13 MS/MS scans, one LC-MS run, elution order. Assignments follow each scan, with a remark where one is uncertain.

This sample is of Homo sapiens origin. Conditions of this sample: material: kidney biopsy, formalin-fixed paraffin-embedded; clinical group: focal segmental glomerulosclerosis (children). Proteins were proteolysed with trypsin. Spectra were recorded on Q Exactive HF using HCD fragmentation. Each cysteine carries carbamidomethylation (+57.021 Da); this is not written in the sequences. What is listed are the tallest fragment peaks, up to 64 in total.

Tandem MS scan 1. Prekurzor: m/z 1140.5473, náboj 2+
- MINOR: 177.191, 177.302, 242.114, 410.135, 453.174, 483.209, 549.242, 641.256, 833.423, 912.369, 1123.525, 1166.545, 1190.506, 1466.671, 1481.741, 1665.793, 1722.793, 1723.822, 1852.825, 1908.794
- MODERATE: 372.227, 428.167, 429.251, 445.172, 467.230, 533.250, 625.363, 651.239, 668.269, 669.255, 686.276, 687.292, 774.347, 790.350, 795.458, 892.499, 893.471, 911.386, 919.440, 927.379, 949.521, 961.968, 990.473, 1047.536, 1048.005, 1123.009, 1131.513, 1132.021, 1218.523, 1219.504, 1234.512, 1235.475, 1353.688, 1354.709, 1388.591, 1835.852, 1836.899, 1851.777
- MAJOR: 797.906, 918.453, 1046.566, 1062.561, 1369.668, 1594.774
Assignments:
ion	m/z
internal-P[Oxidation]GA	242.114
y4	372.227
y5	429.251
b5	445.172
internal-P[Oxidation]GAP[Oxidation]GH	549.242
y7	625.363
b8-H2O	668.269
b8-NH3	669.255
b8	686.276
y18 2+	797.906
y19 2+	833.423
y10	892.499
y21 2+	918.453
b11	927.379
y11	949.521
y22 2+	961.968
y23 2+	990.473
y12	1046.566
precursor-H2O 2+	1131.513
precursor-NH3 2+	1132.021
b14	1234.512
y15	1353.688
b16	1388.591
y17	1481.741
y18	1594.774
Top hit: GENGSP[Oxidation]GAP[Oxidation]GAP[Oxidation]GHPGPP[Oxidation]GPVGPAGK, very low, 20%; alternatively GENGSP[Oxidation]GAP[Oxidation]GAPGHP[Oxidation]GPP[Oxidation]GPVGPAGK, very low, 15%
The fragments leave the site open.

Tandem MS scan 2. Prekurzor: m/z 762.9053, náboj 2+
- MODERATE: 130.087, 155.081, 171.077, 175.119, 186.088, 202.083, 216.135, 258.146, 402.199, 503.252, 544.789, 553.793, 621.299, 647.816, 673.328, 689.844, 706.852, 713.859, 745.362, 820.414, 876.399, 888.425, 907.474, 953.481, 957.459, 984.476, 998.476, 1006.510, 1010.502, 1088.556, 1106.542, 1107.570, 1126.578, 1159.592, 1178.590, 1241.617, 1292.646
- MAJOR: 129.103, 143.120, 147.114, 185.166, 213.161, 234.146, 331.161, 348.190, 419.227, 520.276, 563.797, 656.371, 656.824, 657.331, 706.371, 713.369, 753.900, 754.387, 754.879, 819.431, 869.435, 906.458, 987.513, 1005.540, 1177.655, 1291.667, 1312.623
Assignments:
ion	m/z
y1-H2O	129.103
y1-NH3	130.087
y1	147.114
a2	185.166
internal-AN	186.088
internal-NS	202.083
b2	213.161
y2-H2O	216.135
y2	234.146
internal-DK[Methyl]	258.146
y3-NH3	331.161
y3	348.190
y4-NH3	402.199
y4	419.227
y5-NH3	503.252
y5	520.276
b10-H2O 2+	544.789
b10 2+	553.793
y10 2+	563.797
y11 2+	621.299
y12-H2O 2+	647.816
b6	656.371
y12 2+	656.824
y12 2+ isotope	657.331
b13 2+	689.844
y7	706.371
precursor-H2O 2+	753.900
precursor-NH3 2+	754.387
b7	819.431
y8	869.435
b8	906.458
y9	984.476
b9-H2O	987.513
b9	1005.540
b10-H2O	1088.556
y10	1126.578
b11-H2O	1159.592
y11	1241.617
b12	1291.667
y12	1312.623
Top hit: IVADK[Methyl]DYSVTANSK, medium, 70%; alternatively IVADKD[Methyl]YSVTANSK, very low, 15%
The fragments leave the site open.

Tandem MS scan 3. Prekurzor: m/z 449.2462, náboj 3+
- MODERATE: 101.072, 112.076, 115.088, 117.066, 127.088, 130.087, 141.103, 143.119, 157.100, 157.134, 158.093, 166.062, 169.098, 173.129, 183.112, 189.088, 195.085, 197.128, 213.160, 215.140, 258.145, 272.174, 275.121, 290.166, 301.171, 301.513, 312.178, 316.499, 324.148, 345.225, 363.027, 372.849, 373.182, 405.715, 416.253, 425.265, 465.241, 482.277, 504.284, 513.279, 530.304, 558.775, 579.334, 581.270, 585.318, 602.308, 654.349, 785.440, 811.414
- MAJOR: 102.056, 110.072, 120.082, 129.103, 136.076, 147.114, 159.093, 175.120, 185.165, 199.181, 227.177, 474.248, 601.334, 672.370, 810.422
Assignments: none
Top hit: not identified

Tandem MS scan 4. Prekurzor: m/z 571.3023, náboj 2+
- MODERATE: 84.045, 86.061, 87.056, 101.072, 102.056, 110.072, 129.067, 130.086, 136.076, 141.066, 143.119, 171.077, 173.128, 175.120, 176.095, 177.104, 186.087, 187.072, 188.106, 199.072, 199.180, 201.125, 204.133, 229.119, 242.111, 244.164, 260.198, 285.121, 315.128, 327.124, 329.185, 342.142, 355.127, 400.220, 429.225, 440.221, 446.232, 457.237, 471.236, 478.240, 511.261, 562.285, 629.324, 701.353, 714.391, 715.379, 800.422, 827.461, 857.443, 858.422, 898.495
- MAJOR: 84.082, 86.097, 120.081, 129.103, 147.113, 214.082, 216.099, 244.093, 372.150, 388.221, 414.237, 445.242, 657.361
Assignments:
ion	m/z
Imm-E-H2O	84.045
Imm-L/I	86.097
Imm-Q	101.072
Imm-E	102.056
Imm-H	110.072
a2	173.128
b2	201.125
y2	285.121
b3	329.185
y3	372.150
b4-NH3	440.221
b4	457.237
y8 2+	471.236
precursor-H2O 2+	562.285
b6	657.361
Top hit: SLQQTVLSHE, medium, 70%

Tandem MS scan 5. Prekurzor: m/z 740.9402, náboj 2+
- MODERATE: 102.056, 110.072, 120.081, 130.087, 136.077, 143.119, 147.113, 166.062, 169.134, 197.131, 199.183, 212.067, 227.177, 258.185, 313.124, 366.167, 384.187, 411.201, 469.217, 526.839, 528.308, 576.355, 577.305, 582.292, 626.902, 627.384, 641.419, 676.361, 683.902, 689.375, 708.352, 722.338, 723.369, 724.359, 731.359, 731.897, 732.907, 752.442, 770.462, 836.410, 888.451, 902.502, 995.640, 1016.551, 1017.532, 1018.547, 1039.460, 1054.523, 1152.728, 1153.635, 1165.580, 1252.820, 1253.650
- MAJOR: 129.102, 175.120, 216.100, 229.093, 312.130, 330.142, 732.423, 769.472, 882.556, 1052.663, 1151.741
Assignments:
ion	m/z
y1-H2O	129.102
y1-NH3	130.087
y1	147.113
internal-LI-CO	199.183
b2-NH3	212.067
internal-NT	216.100
internal-LI	227.177
b2	229.093
b3-H2O	312.130
b3	330.142
b4-H2O	411.201
y9 2+	526.839
b6-NH3	582.292
y11 2+	626.902
y5	641.419
precursor-NH3 2+	732.423
y6-NH3	752.442
y6	769.472
y7	882.556
y8	995.640
y9	1052.663
y10	1151.741
Top hit: NNTVGLIQLNR[Methyl]PK, medium, 65%; alternatively NNTVGLIQLNRPK[Methyl], very low, 5%
The fragments leave the site open.

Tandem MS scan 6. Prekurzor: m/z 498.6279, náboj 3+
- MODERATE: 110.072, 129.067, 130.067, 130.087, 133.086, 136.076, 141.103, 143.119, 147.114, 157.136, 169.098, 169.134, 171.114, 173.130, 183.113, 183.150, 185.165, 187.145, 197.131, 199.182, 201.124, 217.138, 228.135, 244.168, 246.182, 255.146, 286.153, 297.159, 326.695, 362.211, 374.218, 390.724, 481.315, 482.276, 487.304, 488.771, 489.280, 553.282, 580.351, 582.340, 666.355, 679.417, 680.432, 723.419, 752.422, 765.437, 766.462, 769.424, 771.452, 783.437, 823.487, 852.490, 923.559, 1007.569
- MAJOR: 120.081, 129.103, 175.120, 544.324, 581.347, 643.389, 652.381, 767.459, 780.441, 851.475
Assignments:
ion	m/z
internal-AG	129.067
internal-VA-CO	143.119
internal-PV-CO	169.134
internal-VA	171.114
y1	175.120
internal-PV	197.131
internal-GAV	228.135
b2	286.153
b6 2+	326.695
b7 2+	362.211
y3	374.218
b8 2+	390.724
b4	482.276
y4	487.304
y5	544.324
b5	581.347
y6	643.389
b6	652.381
b7	723.419
y8	771.452
b8	780.441
a9	823.487
b9	851.475
b11	1007.569
Top hit: [Formyl]-TRPVVAAGAVGLAQR, low, 45%; alternatively T[Formyl]RPVVAAGAVGLAQR, very low, 15%
The fragments leave the site open.

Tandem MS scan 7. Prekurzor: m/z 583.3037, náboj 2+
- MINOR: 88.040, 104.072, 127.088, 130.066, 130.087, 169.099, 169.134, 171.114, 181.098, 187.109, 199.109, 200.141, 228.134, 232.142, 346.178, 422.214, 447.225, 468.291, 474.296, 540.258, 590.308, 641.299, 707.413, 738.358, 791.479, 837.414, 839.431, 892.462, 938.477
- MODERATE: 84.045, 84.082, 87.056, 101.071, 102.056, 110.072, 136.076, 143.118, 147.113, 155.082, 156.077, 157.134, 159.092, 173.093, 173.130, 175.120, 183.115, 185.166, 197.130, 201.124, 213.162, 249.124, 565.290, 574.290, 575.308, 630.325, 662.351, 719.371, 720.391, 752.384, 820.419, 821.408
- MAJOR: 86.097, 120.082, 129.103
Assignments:
ion	m/z
Imm-E-H2O	84.045
Imm-L/I	86.097
Imm-E	102.056
Imm-F	120.082
a2	171.114
y1	175.120
b2-H2O	181.098
b2	199.109
y2	232.142
internal-FT	249.124
b3	346.178
b4	447.225
precursor-H2O 2+	574.290
y6	662.351
y7	719.371
y8	820.419
Top hit: [Formyl]-VAFTGSTEIGR, fairly high, 85%
Modified residues: formylation on the N-terminus
Calculated monoisotopic mass: 1164.5775 Da
Order not fixed by the main ion series: V1-A2, S6-I9

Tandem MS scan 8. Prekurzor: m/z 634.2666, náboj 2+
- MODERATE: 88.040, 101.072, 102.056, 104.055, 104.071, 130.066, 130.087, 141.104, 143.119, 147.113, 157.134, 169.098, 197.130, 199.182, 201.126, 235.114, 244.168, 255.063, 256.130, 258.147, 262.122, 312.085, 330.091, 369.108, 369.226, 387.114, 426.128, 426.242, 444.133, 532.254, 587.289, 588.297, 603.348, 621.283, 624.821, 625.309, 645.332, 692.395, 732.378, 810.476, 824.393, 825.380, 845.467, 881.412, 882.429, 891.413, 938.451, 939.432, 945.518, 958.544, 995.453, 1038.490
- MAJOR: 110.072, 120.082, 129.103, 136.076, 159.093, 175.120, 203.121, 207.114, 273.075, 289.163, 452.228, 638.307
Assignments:
ion	m/z
Imm-D	88.040
Imm-E	102.056
Imm-Y	136.076
Imm-W	159.093
y1	175.120
b2-H2O	255.063
b2	273.075
y2	289.163
b3-H2O	312.085
b3	330.091
b4-H2O	369.108
b4	387.114
b5-H2O	426.128
b5	444.133
y3	452.228
y4-NH3	621.283
y4	638.307
y5	824.393
y6	881.412
y8	995.453
Top hit: [Formyl]-EDGGGWWYNR, medium, 75%

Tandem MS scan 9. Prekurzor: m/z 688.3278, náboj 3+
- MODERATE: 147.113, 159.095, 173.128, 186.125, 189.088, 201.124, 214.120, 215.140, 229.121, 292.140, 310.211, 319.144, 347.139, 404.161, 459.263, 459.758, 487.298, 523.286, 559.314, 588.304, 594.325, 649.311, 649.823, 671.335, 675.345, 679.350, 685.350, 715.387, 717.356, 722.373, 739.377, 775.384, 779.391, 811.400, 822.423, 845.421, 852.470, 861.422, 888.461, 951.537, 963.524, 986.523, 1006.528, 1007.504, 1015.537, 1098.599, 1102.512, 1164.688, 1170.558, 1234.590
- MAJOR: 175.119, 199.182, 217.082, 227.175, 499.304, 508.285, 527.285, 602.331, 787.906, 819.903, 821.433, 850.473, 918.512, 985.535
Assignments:
ion	m/z
y1	175.119
a3	319.144
b3	347.139
b4	404.161
y5	499.304
y12	1006.528
Top hit: [Formyl]-GNFGGSFAGSFGGAGGHAPGVAR, very low, 35%

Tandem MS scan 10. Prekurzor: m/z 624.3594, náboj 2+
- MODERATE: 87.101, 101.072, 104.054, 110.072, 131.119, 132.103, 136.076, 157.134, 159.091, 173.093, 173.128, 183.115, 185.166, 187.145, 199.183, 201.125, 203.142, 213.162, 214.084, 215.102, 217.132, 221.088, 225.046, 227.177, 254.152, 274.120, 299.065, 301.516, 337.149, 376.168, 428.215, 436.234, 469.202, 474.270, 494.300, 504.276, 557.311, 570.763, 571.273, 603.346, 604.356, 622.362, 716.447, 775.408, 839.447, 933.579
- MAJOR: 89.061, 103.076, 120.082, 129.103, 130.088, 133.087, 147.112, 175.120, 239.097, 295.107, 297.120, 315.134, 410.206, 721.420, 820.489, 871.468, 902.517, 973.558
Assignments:
ion	m/z
Imm-Q	101.072
Imm-F	120.082
y1-H2O	129.103
y1-NH3	130.088
y1	147.112
b2	214.084
b3-H2O	297.120
b3	315.134
b4-H2O	410.206
b4	428.215
internal-VVQF	474.270
y4	494.300
y5-H2O	604.356
y5	622.362
y6	721.420
y7	820.489
y8	933.579
Top hit: [Formyl]-GQTLVVQFTVK, fairly high, 90%
Modified residues: formylation on the N-terminus
Calculated monoisotopic mass: 1246.6921 Da
Order not fixed by the main ion series: G1-Q2, F8-V10

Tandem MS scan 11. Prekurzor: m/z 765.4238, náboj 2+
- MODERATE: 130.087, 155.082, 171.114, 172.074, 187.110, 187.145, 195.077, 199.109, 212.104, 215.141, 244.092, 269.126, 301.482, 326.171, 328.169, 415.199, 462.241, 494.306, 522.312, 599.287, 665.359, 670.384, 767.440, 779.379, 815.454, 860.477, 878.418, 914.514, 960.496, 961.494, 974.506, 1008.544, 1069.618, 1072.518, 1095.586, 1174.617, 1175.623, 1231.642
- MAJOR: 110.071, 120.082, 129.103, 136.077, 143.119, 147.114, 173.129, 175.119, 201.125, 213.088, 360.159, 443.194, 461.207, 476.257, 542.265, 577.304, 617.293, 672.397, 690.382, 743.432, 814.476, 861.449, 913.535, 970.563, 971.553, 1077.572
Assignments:
ion	m/z
Imm-F	120.082
y1-H2O	129.103
y1-NH3	130.087
internal-VA-CO	143.119
y1	147.114
internal-VA	171.114
internal-TV-CO	173.129
b2-H2O	195.077
internal-TV	201.125
b2	213.088
internal-PLD	326.171
b3	360.159
b4-H2O	443.194
b4	461.207
b5-H2O	542.265
b6-H2O	599.287
b6	617.293
y6	672.397
y7	743.432
y8	814.476
y9	913.535
y10	970.563
y11	1069.618
Top hit: [Formyl]-SPFTVGVAAPLDLSK, fairly high, 85%
Modified residues: formylation on the N-terminus
Calculated monoisotopic mass: 1528.8137 Da
Order not fixed by the main ion series: S1-P2, P10-S14

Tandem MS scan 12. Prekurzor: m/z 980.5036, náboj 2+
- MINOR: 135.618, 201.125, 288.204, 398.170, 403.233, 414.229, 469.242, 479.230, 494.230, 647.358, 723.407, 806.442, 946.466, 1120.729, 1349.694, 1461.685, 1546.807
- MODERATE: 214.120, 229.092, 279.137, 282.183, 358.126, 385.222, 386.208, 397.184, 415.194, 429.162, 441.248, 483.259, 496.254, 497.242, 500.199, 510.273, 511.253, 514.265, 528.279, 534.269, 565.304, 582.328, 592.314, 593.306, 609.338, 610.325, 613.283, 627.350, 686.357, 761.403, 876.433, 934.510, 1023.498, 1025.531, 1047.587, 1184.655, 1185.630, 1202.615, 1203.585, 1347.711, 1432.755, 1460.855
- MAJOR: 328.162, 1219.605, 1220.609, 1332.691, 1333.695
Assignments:
ion	m/z
y2	288.204
b3	358.126
b4	429.162
b5	500.199
y4-H2O	528.279
b6	613.283
y6	806.442
y7	934.510
y8	1047.587
y9	1184.655
y10	1347.711
Top hit: [Formyl]-EAEAAIYHLQLFEELR, fairly high, 90%
Modified residues: formylation on the N-terminus
Calculated monoisotopic mass: 1958.9738 Da
Order not fixed by the main ion series: E1-E3, L11-E14, L15-R16

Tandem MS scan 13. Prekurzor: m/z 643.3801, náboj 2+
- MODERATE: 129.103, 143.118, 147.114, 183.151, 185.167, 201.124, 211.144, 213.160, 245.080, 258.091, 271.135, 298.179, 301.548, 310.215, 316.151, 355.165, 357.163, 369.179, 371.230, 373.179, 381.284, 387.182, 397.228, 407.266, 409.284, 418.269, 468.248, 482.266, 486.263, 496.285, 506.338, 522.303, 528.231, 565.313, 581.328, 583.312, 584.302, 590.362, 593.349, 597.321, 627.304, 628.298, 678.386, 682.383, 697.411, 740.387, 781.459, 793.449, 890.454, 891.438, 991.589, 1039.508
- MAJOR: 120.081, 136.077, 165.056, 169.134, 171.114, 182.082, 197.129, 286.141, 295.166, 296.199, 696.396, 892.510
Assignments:
ion	m/z
Imm-Y	136.077
a2	143.118
b2	171.114
y1	182.082
b3	286.141
y2	295.166
internal-PVV	296.199
internal-LSP	298.179
internal-IPV	310.215
internal-DLS	316.151
internal-PIPV	407.266
internal-IPVV	409.284
b5-H2O	468.248
b5	486.263
internal-PIPVV	506.338
b6	583.312
y5	590.362
b7-H2O	678.386
b7	696.396
b8	793.449
b9	892.510
b10	991.589
Top hit: VADLSPIPVVLY, high, 99%
Modified residues: none
Calculated monoisotopic mass: 1284.7329 Da
Order not fixed by the main ion series: V1-A2, L4-S5